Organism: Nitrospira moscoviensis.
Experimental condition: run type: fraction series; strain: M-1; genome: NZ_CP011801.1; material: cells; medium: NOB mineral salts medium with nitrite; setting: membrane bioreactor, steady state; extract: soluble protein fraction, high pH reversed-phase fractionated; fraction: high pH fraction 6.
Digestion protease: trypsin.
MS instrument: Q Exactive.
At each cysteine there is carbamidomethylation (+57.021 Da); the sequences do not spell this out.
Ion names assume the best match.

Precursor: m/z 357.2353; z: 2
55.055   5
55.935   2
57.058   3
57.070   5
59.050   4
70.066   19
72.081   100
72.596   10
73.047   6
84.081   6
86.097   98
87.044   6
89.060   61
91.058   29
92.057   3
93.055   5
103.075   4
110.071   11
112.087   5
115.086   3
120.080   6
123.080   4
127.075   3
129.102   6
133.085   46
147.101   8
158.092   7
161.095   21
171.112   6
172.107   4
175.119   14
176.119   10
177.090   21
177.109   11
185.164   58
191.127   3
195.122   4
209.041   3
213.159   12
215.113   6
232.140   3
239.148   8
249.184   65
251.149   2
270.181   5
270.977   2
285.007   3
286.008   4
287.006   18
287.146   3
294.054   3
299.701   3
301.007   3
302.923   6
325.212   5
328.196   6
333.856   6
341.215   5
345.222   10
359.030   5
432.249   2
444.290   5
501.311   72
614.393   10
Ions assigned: 175.119 y1 +R | 232.140 y2 +G | 345.222 y3 +L | 444.290 y4 +V | 501.311 y5 +G | 614.393 y6 +L | 213.159 b2 +VL | 270.181 b3 +G | 158.092 y1-17 | 215.113 y2-17 | 328.196 y3-17 | 185.164 a2 | 171.112 internal-LG | 72.081 immonium V | 86.097 immonium L/I | 112.087 immonium R-17
Best hit: VLGVLGR (confidence 99%)
PTMs: none
Molecular formula: C32H60N10O8
Monoisotopic mass: 712.4596 Da
Precursor mass error: -4.9 ppm
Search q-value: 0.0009
Source protein: Phosphoribosylamine--glycine ligase (purD, A0A0K2GC88)